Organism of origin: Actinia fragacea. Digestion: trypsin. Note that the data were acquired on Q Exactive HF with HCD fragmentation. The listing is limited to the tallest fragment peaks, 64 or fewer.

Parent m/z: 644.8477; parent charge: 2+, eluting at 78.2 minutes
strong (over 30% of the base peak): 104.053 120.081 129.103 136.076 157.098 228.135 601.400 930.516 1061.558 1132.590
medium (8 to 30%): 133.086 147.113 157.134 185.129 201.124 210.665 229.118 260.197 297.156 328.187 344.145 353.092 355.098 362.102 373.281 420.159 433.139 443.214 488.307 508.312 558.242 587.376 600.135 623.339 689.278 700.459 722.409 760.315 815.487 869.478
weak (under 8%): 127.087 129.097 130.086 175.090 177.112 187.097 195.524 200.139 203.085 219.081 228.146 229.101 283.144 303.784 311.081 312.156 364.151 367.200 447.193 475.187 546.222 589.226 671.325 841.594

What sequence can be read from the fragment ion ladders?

The 2+ precursor at m/z 644.8477 corresponds to a neutral mass of 1287.681 Da.

y ladder (C-terminus first), start = water + proton (19.018):
y1 147.113: +128.095 = K
y2 260.197: +113.084 = L/I
y3 373.281: +113.084 = L/I
y4 488.307: +115.026 = D
y5 587.376: +99.069 = V
y6 700.459: +113.083 = L/I
y7 815.487: +115.028 = D
y8 930.516: +115.029 = D
y9 1061.558: +131.042 = M
y10 1132.590: +71.032 = A
Intact peptide (MH+) less the final y ion: 156.10 = possibly R, or G + V (order not shown)

b series | from N-terminus | start H+ (1.007):
b ion 157.098: +156.091 = possibly R, or G + V (order not shown)
b ion 228.135: +71.037 = A
b ion 589.226: +361.091 = residues not identified by this step

Together the steps give <156.091>AMDDLVDLLK, with each open stretch written as its mass. Any L could be I.

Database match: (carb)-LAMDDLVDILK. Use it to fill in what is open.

Gap 156.091 -> (carb)-L (156.090)
Peptide mass: 1287.674 Da (calculated).

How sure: fairly high, 85%
Identified fragments: [(147.113, "y1 +K"), (260.197, "y2 +L"), (373.281, "y3 +I"), (488.307, "y4 +D"), (587.376, "y5 +V"), (700.459, "y6 +L"), (815.487, "y7 +D"), (930.516, "y8 +D"), (1061.558, "y9 +M"), (1132.590, "y10 +A"), (157.098, "b1 +(carb)-L"), (228.135, "b2 +A"), (589.226, "b5 +MDD"), (130.086, "y1-NH3"), (129.103, "a1"), (200.139, "a2"), (175.090, "int AM-CO"), (201.124, "int DL-CO"), (203.085, "int AM"), (229.118, "int DL"), (328.187, "int DLV"), (344.145, "int DDL"), (362.102, "int MDD"), (433.139, "int AMDD"), (443.214, "int DDLV"), (475.187, "int MDDL"), (104.053, "imm(M)")]